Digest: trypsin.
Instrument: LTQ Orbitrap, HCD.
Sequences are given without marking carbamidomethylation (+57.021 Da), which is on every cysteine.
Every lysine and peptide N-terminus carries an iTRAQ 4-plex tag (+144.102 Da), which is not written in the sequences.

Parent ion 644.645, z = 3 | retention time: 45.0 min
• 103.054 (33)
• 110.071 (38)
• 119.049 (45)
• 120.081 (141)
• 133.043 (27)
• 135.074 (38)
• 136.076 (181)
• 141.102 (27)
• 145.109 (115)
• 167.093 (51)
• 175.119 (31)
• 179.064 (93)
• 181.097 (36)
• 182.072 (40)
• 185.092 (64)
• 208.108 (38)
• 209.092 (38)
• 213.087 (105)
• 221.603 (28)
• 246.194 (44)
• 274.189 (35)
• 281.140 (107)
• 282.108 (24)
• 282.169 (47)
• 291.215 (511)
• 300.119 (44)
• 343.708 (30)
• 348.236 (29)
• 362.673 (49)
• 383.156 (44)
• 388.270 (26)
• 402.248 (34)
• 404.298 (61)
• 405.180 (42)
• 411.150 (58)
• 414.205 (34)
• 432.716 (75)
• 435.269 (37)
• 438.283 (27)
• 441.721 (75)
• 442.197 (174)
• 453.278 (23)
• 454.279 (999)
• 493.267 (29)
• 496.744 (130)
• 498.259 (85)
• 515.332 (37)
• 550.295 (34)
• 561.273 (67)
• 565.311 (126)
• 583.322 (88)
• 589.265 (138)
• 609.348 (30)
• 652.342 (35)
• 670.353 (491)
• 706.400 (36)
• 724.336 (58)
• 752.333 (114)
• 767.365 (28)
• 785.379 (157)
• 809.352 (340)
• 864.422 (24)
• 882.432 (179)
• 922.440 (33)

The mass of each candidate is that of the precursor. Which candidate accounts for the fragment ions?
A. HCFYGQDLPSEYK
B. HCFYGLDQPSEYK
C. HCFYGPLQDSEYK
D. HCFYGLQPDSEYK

D: HCFYGLQPDSEYK.

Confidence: 0.99
Peak labels: 454.279: y2, 291.215: y1, 670.353: y4, 809.352: b5, 136.076: immonium Y, 882.432: y6, 442.197: b2, 785.379: y5, 120.081: immonium F, 589.265: b3, 496.744: y7-H2O²⁺, 565.311: y3-H2O, 145.109: tag ion, 752.333: b4, 213.087: internal-PD, 583.322: y3, 432.716: y6-H2O²⁺, 441.721: y6²⁺, 561.273: a3, 185.092: internal-PD-CO, 724.336: a4, 282.169: b1, 300.119: internal-PDS, 405.180: b5²⁺, 110.071: immonium H, 652.342: y4-H2O, 274.189: y1-NH3, 414.205: a2, 922.440: b6, 767.365: y5-H2O, 221.603: b2²⁺, 133.043: immonium C(cam), 282.108: internal-PDS-H2O, 864.422: y6-H2O